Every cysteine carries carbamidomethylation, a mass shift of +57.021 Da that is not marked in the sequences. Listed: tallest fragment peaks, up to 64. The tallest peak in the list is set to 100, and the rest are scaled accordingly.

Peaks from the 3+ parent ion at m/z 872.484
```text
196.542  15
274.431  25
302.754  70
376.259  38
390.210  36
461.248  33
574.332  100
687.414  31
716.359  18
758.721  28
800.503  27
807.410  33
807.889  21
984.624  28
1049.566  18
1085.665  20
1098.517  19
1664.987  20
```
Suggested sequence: VGFTPDVLTDATAELTLALLLATNR, probability 0.90
Chemical formula: C117H195N29O38; Calculated mass: 2614.4218 Da; Bonds covered: 8 of 24; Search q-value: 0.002
Identified fragments:
390.210: y3
461.248: y4
574.332: y5
687.414: y6
716.359: b7
800.503: y7
984.624: y9
1085.665: y10

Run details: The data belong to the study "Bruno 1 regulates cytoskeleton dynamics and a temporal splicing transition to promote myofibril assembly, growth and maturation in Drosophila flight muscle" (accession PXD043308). Sample origin: Drosophila melanogaster. Sample conditions: material: flight muscle. Enzyme used for proteolysis: trypsin. MS/MS on Q Exactive HF, fragmentation by HCD.